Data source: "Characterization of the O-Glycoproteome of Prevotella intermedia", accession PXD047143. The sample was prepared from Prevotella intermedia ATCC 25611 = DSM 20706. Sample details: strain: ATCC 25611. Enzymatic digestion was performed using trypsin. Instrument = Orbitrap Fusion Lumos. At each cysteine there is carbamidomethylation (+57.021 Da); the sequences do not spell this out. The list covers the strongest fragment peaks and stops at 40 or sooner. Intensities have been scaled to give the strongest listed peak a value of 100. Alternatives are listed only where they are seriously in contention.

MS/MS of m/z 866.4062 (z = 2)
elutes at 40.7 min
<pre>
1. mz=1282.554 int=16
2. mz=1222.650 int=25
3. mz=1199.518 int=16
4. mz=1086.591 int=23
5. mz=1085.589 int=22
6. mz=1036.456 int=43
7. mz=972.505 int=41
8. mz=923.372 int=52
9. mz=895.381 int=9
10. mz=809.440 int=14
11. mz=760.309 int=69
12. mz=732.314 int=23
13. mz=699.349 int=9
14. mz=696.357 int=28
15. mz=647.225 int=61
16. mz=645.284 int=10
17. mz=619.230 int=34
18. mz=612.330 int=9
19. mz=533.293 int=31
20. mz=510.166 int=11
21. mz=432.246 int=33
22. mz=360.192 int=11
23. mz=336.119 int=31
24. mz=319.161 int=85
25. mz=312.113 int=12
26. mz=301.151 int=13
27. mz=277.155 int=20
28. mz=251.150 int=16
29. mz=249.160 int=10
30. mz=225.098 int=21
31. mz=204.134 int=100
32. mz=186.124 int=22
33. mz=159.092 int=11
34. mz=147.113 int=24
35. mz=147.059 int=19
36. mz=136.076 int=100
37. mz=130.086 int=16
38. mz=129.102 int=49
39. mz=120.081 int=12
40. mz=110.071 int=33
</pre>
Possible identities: no reliable match
Precursor neutral mass: 1730.798 Da